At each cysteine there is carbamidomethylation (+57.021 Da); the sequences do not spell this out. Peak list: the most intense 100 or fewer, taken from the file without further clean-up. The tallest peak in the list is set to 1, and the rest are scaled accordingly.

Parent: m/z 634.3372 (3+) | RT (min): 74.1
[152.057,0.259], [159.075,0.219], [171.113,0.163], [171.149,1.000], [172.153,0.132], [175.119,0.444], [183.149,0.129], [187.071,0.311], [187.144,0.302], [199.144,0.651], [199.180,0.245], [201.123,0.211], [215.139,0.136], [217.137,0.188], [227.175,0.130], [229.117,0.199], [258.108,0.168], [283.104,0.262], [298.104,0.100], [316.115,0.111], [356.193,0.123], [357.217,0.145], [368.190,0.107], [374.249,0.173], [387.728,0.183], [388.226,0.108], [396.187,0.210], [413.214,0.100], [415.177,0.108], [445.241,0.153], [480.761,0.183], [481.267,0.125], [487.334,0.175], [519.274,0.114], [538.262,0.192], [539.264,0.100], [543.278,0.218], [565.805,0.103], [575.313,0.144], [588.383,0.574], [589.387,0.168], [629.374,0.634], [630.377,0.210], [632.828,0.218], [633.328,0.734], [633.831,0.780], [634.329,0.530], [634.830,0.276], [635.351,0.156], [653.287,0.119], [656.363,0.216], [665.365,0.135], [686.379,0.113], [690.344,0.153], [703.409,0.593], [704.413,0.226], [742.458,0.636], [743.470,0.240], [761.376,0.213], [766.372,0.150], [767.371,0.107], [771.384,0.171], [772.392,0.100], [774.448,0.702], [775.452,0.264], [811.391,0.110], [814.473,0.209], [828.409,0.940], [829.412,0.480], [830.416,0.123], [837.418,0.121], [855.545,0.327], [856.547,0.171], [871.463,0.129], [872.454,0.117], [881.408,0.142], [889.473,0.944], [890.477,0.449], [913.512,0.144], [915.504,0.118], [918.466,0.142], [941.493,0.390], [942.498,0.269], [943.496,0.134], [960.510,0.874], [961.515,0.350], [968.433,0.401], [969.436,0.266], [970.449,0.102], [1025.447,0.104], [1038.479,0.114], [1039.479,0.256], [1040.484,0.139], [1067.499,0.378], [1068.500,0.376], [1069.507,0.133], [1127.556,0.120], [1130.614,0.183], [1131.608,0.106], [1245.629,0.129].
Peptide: KVEADLDGLADADTIRAK, confident, 99%
Precursor error: -0.2 ppm
Bonds covered: 13 of 17
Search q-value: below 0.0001
Measured neutral mass: 1899.990 Da
What each peak is:
* 201.123 = y2-NH3
* 258.108 = int(ADA)
* 298.104 = int(EAD-H2O)
* 316.115 = int(EAD)
* 357.217 = b3
* 374.249 = y3
* 387.728 = y7++
* 388.226 = y7++ iso1
* 445.241 = y8++
* 480.761 = y9++
* 481.267 = y9++ iso1
* 487.334 = y4
* 543.278 = b5
* 565.805 = y11++
* 588.383 = y5
* 589.387 = y5 iso1
* 656.363 = b6
* 686.379 = y6-NH3
* 703.409 = y6
* 704.413 = y6 iso1
* 771.384 = b7
* 772.392 = b7 iso1
* 774.448 = y7
* 775.452 = y7 iso1
* 811.391 = b8-NH3
* 828.409 = b8
* 829.412 = b8 iso1
* 830.416 = b8 iso2
* 837.418 = y16++
* 871.463 = y8-H2O
* 872.454 = y8-NH3
* 889.473 = y8
* 890.477 = y8 iso1
* 941.493 = b9
* 942.498 = b9 iso1
* 943.496 = b9 iso2
* 960.510 = y9
* 961.515 = y9 iso1
* 1127.556 = b11
* 1130.614 = y11
* 1131.608 = y11 iso1
* 1245.629 = y12

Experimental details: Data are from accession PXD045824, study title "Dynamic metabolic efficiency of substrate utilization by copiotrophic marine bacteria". Organisms in this study: Alteromonas macleodii and Ruegeria pomeroyi DSS-3. The digesting enzyme was trypsin. MS instrument: Orbitrap Fusion.